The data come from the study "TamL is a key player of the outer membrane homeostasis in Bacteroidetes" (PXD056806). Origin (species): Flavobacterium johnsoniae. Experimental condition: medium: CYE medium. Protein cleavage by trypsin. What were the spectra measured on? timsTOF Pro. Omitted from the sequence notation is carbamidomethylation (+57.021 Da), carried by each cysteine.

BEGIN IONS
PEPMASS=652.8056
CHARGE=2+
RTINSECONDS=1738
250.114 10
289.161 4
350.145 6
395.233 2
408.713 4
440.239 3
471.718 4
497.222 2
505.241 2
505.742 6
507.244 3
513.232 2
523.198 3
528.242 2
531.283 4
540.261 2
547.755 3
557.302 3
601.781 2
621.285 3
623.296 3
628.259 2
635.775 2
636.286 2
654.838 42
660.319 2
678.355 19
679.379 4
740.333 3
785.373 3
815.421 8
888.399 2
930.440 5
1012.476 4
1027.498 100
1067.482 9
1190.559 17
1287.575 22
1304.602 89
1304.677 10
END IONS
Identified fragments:
y2 +NR 289.161
y4 +IE 531.283
y5 +F 678.355
y6 +H 815.421
y7 +D 930.440
y8 +P 1027.498
y9 +Y 1190.559
y8-H2O²⁺ 505.241
y8-NH3²⁺ 505.742
a2 250.114
precursor 1304.602
internal-PDH 350.145
Best candidate: NYPDHFIENR - 99%
Modified residues: none | Elemental formula: C58H81N17O18 | Error: +1.6 ppm | Intensity explained: 64% | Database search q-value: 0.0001 | Protein match: Glycosyltransferase involved in cell wall bisynthesis (SAMN05444388_101908, A0A1M5HLC5) | Organism: Flavobacterium johnsoniae | Order taken from the database: I7-E8, N9-R10